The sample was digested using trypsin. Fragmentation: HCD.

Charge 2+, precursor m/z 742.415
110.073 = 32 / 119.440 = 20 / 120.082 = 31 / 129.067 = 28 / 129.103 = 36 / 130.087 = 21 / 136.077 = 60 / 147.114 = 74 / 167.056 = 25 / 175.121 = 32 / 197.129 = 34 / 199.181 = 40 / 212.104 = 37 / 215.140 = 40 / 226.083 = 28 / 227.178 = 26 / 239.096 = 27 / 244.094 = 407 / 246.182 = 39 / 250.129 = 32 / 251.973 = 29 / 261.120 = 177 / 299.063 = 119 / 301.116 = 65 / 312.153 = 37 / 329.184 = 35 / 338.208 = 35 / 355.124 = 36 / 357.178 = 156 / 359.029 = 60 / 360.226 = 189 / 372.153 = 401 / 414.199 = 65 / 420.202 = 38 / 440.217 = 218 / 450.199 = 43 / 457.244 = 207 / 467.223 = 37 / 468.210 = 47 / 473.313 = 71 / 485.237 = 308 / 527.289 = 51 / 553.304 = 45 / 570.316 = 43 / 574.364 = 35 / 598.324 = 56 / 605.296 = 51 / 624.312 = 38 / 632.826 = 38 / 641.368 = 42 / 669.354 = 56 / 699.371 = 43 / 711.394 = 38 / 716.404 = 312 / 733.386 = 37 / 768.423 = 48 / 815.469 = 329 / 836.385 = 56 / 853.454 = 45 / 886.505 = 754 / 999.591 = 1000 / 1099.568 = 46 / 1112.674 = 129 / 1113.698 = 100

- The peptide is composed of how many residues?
  Number of residues: 14.

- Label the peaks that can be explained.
  147.114 y_1 +K | 246.182 y_2 +V | 360.226 y_3 +N | 473.313 y_4 +I | 716.404 y_6 +NE | 815.469 y_7 +V | 886.505 y_8 +A | 999.591 y_9 +L | 1112.674 y_10 +I | 129.067 b_2 +AG | 244.094 b_3 +D | 372.153 b_4 +Q | 485.237 b_5 +I | 598.324 b_6 +L | 669.354 b_7 +A | 768.423 b_8 +V | 129.103 y_1-H2O | 130.087 y_1-NH3 | 699.371 y_6-NH3 | 226.083 b_3-H2O | 355.124 b_4-NH3 | 467.223 b_5-H2O | 468.210 b_5-NH3 | 457.244 a_5 | 641.368 a_7 | 199.181 internal IL-CO | 227.178 internal IL | 301.116 internal GDQ | 357.178 internal DQI | 414.199 internal GDQI

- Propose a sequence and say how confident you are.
  AGDQILAVNEINVK, near certain

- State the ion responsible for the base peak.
  Peak m/z 999.591 -> y_9: the last 9 residues (LAVNEINVK), charge 1+.

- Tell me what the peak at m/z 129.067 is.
  m/z 129.067, ion b_2, the first 2 residues (AG), charge 1+.

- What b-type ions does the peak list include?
  b2, b3, b4, b5, b6, b7 and b8.